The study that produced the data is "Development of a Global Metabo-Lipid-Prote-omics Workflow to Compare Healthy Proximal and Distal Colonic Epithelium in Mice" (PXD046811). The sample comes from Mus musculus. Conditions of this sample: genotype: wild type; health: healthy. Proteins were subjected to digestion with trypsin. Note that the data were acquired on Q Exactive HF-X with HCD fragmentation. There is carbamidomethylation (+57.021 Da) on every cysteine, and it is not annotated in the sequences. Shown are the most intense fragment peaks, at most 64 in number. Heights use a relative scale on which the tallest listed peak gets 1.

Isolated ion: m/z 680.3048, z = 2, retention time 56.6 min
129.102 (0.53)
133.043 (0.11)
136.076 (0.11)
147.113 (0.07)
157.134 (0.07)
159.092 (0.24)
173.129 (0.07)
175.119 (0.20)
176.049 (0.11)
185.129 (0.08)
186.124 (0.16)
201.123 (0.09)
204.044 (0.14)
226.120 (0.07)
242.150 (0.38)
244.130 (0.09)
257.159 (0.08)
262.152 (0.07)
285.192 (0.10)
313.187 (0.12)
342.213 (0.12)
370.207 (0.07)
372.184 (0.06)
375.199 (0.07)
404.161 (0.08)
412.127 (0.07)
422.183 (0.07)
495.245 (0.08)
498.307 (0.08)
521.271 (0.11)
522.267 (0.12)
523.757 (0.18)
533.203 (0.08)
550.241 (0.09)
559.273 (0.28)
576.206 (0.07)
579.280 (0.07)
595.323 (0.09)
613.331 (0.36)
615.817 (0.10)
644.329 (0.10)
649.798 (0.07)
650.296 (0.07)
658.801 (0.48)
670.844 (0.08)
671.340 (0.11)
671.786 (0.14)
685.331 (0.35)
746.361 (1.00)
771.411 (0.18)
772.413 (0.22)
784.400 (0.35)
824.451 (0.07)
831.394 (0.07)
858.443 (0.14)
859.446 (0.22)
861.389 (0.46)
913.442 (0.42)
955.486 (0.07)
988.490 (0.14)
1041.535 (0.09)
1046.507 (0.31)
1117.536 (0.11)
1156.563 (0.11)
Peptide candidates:
  (+43.01)-CDKEVYFAER: 0.90
PTMs: carbamylation on the N-terminus | Formula: C58H86N16O20S | Error: +1.9 ppm | Protein match: Cysteine-rich protein 1 (Crip1, P63254) | Position in protein: 7-16 | Residues the ladder does not order: A8-E9
Peak labels: 913.44 (y7); 784.40 (y6); 685.33 (y5); 175.12 (y1); 204.04 (b1); 671.79 (p-NH3++); 522.27 (y4); 521.27 (y8++); 133.04 (Imm-C(cam)); 136.08 (Imm-Y); 1156.56 (y9); 176.05 (a1); 1041.54 (y8); 375.20 (y3); 576.21 (b4)